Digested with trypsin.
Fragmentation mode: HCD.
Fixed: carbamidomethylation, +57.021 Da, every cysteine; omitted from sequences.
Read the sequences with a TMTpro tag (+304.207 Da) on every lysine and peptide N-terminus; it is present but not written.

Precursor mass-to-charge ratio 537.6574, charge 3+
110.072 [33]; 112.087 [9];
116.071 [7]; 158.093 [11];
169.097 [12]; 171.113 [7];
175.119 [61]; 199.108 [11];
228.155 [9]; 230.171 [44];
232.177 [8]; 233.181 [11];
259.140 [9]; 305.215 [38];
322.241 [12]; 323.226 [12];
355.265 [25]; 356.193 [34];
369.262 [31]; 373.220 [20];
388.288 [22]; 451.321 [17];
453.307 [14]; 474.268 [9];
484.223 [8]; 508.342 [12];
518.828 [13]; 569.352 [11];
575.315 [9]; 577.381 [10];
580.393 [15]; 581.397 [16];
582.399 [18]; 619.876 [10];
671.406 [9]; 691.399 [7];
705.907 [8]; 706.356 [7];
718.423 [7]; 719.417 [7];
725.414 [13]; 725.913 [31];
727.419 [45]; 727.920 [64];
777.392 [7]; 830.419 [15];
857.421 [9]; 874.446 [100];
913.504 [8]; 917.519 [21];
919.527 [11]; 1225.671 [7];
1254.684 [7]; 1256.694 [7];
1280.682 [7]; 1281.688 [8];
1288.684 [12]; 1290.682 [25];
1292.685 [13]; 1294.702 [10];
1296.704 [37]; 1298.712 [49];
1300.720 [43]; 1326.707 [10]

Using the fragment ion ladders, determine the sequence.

Neutral mass 1609.950 Da (precursor m/z 537.6574, 3+).

Here is the y series, read from the C-terminus and starting from water plus a proton (19.018):
y1 175.119: +156.101 = R
y3 373.220: +198.101 = a gap consistent with P + T
y4 474.268: +101.048 = T
y5 575.315: +101.047 = T
y6 706.356: +131.041 = M
y7 777.392: +71.036 = A
y8 874.446: +97.054 = P
Intact peptide (MH+) less the final y ion: 736.51 = K(+304.21) with the terminal +304.21

Sequence with mass gaps: KPAMTT<gap 198.101>R.

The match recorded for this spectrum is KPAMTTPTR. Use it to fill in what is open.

PT weighs 198.100, for the gap of 198.101.
Its calculated mass is 1609.947 Da, and the precursor gives 1609.950.

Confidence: 0.99
Marked peaks: 112.087: R-NH3 immonium; 158.093: y1-NH3; 175.119: y1; 259.140: y2-NH3; 305.215: cleaved tag; 356.193: y3-NH3; 369.262: b1²⁺; 373.220: y3; 453.307: b3²⁺; 474.268: y4; 518.828: b4²⁺; 569.352: b5²⁺; 575.315: y5; 619.876: b6²⁺; 706.356: y6; 777.392: y7; 857.421: y8-NH3; 874.446: y8